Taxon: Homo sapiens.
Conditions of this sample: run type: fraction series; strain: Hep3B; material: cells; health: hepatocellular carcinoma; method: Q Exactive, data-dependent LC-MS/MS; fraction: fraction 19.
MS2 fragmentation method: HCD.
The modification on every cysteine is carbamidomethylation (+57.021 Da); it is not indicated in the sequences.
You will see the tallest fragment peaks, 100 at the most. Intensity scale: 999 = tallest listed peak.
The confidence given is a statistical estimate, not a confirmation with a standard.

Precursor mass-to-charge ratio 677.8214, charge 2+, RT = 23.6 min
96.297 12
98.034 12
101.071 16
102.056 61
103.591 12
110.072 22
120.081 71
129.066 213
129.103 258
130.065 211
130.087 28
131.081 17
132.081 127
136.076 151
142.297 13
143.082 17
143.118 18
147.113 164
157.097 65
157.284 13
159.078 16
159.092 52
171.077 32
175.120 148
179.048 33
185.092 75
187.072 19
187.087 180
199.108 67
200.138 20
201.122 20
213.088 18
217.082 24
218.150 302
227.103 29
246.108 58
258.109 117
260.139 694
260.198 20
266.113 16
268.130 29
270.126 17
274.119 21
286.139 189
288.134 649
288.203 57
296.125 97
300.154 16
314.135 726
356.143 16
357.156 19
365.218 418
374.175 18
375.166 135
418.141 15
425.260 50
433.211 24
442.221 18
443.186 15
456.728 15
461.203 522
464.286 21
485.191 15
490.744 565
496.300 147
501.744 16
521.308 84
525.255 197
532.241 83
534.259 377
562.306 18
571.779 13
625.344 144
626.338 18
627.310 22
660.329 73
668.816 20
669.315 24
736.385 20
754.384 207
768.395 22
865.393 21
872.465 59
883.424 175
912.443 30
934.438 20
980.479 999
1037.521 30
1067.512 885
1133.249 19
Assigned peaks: 175.120 (y1), 288.203 (y2), 425.260 (y3), 496.300 (y4), 625.344 (y5), 754.384 (y6), 883.424 (y7), 442.221 (y7^2), 980.479 (y8), 490.744 (y8^2), 1067.512 (y9), 534.259 (y9^2), 288.134 (b2), 375.166 (b3), 433.211 (y7-H2O^2), 525.255 (y9-H2O^2), 270.126 (b2-H2O), 357.156 (b3-H2O), 260.139 (a2), 668.816 (precursor-H2O^2), 669.315 (precursor-NH3^2), 157.097 (int SP-CO), 185.092 (int SP), 199.108 (int PE-CO), 227.103 (int PE), 274.119 (int WS), 296.125 (int SPE-H2O), 314.135 (int SPE), 356.143 (int PEE), 485.191 (int PEEE), 102.056 (Imm-E), 110.072 (Imm-H), 159.092 (Imm-W)
Peptide matches:
1) TWSPEEEAHLR (99%)
Formula: C59H87N17O20
Calculated monoisotopic mass: 1353.6313 Da
Error: -2.3 ppm
Matched intensity: 63%
Bonds covered: 9 of 10
Source protein: Protein timeless homolog (TIMELESS, Q9UNS1)
Position in protein: 821-831
Precursor neutral mass: 1353.628 Da